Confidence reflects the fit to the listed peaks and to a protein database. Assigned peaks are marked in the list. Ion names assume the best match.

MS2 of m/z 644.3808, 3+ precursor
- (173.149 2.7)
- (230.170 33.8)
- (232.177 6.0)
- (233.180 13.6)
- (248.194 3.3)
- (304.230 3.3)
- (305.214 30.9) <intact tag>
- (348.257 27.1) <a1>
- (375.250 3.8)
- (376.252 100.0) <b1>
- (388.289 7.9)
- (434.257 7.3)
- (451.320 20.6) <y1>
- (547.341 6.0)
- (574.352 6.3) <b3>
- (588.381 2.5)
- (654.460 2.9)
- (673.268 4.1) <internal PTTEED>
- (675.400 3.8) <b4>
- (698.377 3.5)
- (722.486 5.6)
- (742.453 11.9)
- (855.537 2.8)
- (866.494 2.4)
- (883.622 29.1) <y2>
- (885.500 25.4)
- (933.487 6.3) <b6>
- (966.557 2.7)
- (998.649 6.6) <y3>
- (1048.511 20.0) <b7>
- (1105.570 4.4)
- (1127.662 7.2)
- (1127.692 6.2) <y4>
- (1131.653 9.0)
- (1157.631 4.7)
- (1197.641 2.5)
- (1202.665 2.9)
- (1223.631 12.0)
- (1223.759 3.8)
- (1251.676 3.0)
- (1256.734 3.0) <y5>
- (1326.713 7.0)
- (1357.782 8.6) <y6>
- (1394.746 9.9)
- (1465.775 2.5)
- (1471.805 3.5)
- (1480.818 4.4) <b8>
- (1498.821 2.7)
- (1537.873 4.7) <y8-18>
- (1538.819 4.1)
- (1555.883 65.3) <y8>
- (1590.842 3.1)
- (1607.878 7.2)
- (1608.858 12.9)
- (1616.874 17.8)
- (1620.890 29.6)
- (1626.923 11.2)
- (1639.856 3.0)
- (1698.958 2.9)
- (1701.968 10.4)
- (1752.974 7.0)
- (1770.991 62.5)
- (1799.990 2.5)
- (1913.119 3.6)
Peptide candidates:
- [TMTpro]-APTTEEDK[TMTpro]K[TMTpro]: 99%
Theoretical neutral mass: 1930.1193 Da; Matched intensity: 46%; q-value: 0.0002; From protein: Eukaryotic translation initiation factor 3 subunit C (Eif3c, Q8R1B4); Organism: Mus musculus; Measured neutral mass: 1930.121 Da

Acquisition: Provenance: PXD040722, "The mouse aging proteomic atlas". Organism: Mus musculus. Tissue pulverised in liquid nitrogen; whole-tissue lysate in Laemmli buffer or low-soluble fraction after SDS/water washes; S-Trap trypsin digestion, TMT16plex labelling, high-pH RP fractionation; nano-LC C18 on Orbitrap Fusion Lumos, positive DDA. The protease here was trypsin. Spectra from Orbitrap Fusion Lumos.